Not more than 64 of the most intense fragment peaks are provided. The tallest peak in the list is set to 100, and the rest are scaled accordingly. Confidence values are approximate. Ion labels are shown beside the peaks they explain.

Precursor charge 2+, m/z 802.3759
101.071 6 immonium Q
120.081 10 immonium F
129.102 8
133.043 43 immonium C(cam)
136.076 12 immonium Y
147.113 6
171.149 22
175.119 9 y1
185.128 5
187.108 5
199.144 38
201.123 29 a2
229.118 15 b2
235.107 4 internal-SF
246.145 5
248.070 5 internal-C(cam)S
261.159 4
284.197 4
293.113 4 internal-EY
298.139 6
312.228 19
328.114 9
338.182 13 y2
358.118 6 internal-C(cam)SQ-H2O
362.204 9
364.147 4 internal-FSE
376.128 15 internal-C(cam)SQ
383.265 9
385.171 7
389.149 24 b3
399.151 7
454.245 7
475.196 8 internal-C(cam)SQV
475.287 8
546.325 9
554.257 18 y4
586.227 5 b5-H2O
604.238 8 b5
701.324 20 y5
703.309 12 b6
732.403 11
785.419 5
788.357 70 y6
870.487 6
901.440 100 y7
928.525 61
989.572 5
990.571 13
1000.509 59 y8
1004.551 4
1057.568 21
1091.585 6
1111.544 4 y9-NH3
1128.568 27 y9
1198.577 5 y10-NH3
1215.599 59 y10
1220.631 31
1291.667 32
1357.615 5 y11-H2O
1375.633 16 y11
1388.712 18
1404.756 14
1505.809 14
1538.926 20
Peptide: DLC(cam)SQVLSFSEYR (prob. 99%)
Modified residues: carbamidomethylation on C3; Chemical formula: C69H106N18O24S; Theoretical neutral mass: 1602.7348 Da; Precursor error: +1.5 ppm; Explained intensity: 58%; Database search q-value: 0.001; Measured neutral mass: 1602.737 Da

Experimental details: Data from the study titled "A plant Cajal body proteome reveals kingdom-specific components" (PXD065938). Species of origin: Nicotiana benthamiana. Conditions of this sample: material: leaf nuclear fractions and isolated Cajal bodies; extract: fluorescence-activated sorted nuclei and particles, crosslink reversed; method: label-free, Orbitrap Exploris 480, top20 HCD; pooled peak list. The sample was digested using trypsin. The software merged each recognised isotope cluster into one peak at charge 1.